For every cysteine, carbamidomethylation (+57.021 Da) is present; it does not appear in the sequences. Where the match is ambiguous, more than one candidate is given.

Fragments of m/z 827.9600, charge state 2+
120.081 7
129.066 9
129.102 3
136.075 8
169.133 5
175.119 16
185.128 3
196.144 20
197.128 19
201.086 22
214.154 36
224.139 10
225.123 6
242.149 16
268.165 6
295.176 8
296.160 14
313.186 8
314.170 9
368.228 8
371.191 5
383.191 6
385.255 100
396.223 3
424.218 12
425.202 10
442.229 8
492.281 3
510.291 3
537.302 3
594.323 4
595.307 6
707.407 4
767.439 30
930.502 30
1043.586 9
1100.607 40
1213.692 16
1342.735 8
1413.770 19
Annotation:
385.26 → y3
1100.61 → y10
214.15 → a2
930.50 → y8
767.44 → y7
201.09 → AE internal
1413.77 → y13
1213.69 → y11
242.15 → b2
175.12 → y1
296.16 → b3-NH3
424.22 → b4-H2O
425.20 → b4-NH3
224.14 → b2-H2O
1043.59 → y9
314.17 → IAE internal
313.19 → b3
295.18 → b3-H2O
1342.74 → y12
136.08 → immonium Y
368.23 → y3-NH3
442.23 → b4
383.19 → PAVD internal
268.17 → PAV internal
225.12 → b2-NH3
595.31 → b6-NH3
371.19 → AELG internal
594.32 → b6-H2O
707.41 → b7-H2O
537.30 → b5-H2O
185.13 → IA internal
Likeliest peptide: QIAELGIYPAVDPLR
Probability correct: 0.99
Elemental formula: C76H123N19O22
Monoisotopic mass: 1653.9090 Da
Mass error: -2.1 ppm
Bond coverage: 9 of 14
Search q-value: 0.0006
Neutral mass: 1653.905 Da

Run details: Organisms in this study: Candidatus Kuenenia stuttgartensis and Candidatus Brocadia sapporoensis. The sample: material: enrichment culture biomass. Digested with trypsin. Measured on Q Exactive (HCD).